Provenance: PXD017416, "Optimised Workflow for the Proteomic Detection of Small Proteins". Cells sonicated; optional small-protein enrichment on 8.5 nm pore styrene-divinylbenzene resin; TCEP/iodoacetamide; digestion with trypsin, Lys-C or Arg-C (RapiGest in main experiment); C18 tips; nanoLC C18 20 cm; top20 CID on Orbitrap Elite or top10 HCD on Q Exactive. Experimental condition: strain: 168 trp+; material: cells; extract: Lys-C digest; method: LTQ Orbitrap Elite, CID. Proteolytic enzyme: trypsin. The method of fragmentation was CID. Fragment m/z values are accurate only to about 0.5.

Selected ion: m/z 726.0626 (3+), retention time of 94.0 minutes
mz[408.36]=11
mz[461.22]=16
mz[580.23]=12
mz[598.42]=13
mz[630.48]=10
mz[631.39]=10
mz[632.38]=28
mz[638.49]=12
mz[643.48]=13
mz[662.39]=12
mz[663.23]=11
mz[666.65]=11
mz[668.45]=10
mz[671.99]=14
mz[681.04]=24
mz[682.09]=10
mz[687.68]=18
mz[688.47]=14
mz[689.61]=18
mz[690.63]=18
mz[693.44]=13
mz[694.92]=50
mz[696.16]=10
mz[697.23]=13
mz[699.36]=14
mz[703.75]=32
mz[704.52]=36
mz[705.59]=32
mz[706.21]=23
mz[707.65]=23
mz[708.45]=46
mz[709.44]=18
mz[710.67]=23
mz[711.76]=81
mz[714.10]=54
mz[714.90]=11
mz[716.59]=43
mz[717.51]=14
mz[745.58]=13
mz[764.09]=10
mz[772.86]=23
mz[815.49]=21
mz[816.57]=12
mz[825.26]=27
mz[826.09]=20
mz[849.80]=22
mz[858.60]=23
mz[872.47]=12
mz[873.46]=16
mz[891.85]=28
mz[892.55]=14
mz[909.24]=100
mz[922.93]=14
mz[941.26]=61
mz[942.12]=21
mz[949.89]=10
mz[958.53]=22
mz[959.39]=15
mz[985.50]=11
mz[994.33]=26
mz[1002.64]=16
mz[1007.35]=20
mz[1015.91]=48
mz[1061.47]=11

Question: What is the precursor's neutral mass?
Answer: Taking the proton mass 1.00728 off the m/z and then multiplying by 3 gives 2175.166 Da.

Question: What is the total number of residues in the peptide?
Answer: Residues: 19.

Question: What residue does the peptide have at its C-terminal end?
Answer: K (lysine).

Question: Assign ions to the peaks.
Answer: 461.22 = y4 | 632.38 = y5 | 716.59 = b13^2 | 745.58 = y6 | 772.86 = b14^2 | 858.60 = b15^2 | 873.46 = y7 | 922.93 = b16^2 | 958.53 = b17^2 | 985.50 = y8-NH3 | 1002.64 = y8 | 1015.91 = b18^2 | 1061.47 = b10

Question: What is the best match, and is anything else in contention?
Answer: IRSIGVSNFSLEQLK(+43.01)EANK
Reliability: strong, 90%